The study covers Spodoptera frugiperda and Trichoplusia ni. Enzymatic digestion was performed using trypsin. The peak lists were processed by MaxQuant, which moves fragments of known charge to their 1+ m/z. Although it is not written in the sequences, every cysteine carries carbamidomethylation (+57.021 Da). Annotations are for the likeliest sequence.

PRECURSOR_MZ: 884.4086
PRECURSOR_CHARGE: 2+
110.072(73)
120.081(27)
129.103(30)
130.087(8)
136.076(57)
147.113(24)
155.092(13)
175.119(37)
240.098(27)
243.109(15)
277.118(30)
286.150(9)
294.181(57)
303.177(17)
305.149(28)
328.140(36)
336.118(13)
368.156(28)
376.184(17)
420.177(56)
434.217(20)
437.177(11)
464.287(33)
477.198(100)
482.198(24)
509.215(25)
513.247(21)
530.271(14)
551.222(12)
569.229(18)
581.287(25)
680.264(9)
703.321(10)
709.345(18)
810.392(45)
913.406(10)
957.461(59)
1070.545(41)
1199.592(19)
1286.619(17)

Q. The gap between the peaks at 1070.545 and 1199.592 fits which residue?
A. It works out to 129.047, which fits glutamate (E) (residue mass 129.043).

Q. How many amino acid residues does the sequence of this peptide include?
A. It has 14 residues.

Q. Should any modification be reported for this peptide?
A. Yes. Modification list: cyclisation to pyroglutamate on the N-terminus.

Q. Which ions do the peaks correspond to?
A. 120.081 imm(F); 175.119 y1; 240.098 b2; 286.150 y2-NH3; 303.177 y2; 368.156 b3; 434.217 y3; 482.198 b4; 551.222 b5-H2O; 569.229 b5; 581.287 y4; 680.264 b6-H2O; 709.345 y5; 810.392 y6; 957.461 y7; 1070.545 y8; 1199.592 y9; 1286.619 y10

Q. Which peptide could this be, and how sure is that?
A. [Gln->pyro-Glu]-QQQNSELFTQFMQR (confident, 99%)

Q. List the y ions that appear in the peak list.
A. y1, y2, y3, y4, y5, y6, y7, y8, y9 and y10.

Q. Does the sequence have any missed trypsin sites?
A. None.